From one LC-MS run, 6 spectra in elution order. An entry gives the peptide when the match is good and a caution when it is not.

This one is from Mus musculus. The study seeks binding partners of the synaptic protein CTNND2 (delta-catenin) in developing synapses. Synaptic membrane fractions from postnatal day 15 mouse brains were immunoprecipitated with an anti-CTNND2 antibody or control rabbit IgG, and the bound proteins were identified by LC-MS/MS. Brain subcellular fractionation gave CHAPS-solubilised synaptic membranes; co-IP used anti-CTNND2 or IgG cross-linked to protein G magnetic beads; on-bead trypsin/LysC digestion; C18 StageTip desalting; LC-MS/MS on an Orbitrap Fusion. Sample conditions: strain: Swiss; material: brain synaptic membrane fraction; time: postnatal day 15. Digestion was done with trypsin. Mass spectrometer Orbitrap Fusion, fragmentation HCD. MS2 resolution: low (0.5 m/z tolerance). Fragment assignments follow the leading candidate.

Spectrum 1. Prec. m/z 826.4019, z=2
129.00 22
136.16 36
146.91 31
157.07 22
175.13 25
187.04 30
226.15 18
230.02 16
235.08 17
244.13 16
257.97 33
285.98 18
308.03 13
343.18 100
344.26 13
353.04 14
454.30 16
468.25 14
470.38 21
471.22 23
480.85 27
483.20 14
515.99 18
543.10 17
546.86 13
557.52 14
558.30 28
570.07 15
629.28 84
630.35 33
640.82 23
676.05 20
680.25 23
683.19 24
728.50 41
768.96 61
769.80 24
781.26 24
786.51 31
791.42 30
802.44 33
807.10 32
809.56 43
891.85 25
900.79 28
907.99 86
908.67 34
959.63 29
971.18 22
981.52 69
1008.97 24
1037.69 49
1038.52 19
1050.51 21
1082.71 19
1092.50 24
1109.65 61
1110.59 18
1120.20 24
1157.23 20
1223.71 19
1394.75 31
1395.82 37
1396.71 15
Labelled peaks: -
Interpretation: no peptide assigned

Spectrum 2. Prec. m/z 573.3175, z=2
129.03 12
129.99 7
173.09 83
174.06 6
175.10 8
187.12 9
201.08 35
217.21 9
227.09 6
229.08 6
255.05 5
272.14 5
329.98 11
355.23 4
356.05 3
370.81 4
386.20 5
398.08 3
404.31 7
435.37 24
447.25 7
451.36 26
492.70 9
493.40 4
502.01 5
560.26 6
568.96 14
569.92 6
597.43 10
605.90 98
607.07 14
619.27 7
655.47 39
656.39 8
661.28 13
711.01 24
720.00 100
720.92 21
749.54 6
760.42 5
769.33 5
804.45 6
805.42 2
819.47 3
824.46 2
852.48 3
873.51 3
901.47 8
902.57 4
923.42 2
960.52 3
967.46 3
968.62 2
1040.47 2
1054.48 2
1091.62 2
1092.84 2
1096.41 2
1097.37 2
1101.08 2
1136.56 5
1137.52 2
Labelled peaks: 175.10 is y1; 447.25 is y4; 560.26 is y5; 661.28 is y6; 760.42 is y7; 873.51 is y8; 960.52 is y9; 386.20 is b4; 255.05 is b3-18
Interpretation: ANSLVTLGSQR (prob. 0.80)

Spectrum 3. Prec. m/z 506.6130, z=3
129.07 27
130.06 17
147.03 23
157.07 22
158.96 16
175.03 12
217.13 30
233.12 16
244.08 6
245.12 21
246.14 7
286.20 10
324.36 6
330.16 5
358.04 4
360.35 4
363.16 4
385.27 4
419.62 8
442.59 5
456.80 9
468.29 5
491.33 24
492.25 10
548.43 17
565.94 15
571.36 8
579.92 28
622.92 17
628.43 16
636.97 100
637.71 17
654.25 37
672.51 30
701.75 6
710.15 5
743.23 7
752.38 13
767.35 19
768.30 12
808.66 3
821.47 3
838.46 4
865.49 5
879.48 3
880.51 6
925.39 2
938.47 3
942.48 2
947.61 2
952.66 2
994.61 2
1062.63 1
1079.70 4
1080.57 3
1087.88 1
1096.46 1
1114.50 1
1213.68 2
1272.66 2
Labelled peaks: 147.03 is y1; 947.61 is y8; 286.20 is b2; 571.36 is b4; 456.80 is b7(2+); 579.92 is b9(2+); 1272.66 is b10; 636.97 is b10(2+); 672.51 is y11-18(2+); 129.07 is a1 or y1-18
Interpretation: REERPLMVFNVK (prob. 0.90)
Error: -0.8 ppm
Protein match: Protein FAM171A2 (Fam171a2, A2A699)
Taxon: Mus musculus

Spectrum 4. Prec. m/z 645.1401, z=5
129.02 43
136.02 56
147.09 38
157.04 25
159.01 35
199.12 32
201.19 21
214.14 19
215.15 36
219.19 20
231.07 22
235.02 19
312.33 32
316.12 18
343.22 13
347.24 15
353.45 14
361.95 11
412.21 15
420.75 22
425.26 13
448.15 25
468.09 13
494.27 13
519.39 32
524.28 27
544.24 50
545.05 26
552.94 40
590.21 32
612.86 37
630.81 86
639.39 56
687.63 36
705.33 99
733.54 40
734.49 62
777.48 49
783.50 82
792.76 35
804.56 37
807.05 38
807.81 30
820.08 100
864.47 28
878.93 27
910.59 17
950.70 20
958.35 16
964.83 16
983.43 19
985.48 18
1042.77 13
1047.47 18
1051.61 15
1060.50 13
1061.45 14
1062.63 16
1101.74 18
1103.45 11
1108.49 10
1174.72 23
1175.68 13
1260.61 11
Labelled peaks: -
Interpretation: no reliable match

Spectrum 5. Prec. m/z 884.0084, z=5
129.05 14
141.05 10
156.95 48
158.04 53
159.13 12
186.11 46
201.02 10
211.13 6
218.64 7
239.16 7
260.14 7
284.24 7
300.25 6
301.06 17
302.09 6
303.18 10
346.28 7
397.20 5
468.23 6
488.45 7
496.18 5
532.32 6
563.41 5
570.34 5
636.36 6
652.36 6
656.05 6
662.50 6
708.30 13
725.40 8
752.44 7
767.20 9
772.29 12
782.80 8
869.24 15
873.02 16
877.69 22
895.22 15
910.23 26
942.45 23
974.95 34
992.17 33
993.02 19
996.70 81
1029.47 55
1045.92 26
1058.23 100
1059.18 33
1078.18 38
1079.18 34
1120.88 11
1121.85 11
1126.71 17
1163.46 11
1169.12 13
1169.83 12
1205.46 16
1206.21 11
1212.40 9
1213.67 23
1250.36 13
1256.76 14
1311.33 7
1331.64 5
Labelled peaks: -
Interpretation: not identified

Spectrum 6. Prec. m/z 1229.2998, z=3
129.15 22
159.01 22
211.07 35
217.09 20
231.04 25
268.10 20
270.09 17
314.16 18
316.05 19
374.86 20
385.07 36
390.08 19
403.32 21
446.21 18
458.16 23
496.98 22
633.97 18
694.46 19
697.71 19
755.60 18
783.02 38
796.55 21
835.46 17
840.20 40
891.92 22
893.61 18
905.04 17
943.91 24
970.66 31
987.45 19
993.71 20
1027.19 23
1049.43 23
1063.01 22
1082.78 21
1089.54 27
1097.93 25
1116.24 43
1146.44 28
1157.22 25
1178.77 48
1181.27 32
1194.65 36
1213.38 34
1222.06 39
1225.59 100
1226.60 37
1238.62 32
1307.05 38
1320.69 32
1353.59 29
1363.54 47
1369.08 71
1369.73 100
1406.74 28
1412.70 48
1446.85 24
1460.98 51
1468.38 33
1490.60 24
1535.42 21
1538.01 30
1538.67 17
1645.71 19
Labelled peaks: -
Interpretation: no peptide assigned